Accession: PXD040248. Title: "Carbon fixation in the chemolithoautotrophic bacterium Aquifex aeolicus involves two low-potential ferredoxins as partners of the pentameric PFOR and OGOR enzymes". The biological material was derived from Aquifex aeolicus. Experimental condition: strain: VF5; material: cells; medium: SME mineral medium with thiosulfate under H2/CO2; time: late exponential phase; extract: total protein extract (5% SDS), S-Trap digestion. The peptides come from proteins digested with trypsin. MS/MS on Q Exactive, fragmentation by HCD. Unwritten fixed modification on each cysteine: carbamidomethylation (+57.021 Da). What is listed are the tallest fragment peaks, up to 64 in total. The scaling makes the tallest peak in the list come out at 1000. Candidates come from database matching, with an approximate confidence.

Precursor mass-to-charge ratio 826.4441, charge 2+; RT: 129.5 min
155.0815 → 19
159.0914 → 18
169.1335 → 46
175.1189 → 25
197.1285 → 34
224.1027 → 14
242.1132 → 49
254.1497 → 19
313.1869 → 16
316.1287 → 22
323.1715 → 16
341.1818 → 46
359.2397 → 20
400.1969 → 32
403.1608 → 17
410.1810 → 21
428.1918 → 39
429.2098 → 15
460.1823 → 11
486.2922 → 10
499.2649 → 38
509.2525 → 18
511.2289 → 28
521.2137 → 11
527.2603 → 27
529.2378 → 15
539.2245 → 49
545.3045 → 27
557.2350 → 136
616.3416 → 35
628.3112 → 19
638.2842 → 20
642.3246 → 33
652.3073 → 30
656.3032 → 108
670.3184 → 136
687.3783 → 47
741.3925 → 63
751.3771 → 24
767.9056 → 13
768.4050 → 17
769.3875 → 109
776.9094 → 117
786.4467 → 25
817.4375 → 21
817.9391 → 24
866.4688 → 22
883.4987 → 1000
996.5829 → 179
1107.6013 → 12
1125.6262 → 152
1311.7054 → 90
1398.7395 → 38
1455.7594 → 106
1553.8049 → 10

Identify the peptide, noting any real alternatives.
1. VPGSWEIPVAAGELAR, 0.99

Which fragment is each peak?
883.50  y9
996.58  y10
1125.63  y11
670.32  PGSWEI internal
557.24  PGSWE internal
776.91  y15²⁺
769.39  b7
656.30  b6
1455.76  y14
1311.71  y12
741.39  a7
242.11  PGS internal
687.38  y7
341.18  b4
169.13  a2
428.19  PGSW internal
1398.74  y13
499.26  a5
616.34  y6
197.13  b2
545.30  y5
527.26  b5
175.12  y1
786.45  y8
817.94  precursor-H2O²⁺ isotope
751.38  b7-H2O
866.47  y9-NH3
316.13  WE internal
817.44  precursor-H2O²⁺
359.24  y3
155.08  PG internal
628.31  a6
254.15  b3
159.09  Imm-W
509.25  b5-H2O
403.16  SWE internal
768.41  y15-H2O²⁺ isotope
313.19  a4
323.17  b4-H2O
429.21  WEI internal
224.10  PGS-H2O internal
767.91  y15-H2O²⁺
460.18  GSWE internal

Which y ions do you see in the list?
y1, y3, y5, y6, y7, y8, y9, y10, y11, y12, y13, y14 and y15.

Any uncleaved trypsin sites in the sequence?
Missed sites: 0.

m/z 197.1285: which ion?
The peak at m/z 197.1285 belongs to b2, i.e. the first 2 residues (VP), charge 1+.

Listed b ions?
b2, b3, b4, b5, b6 and b7.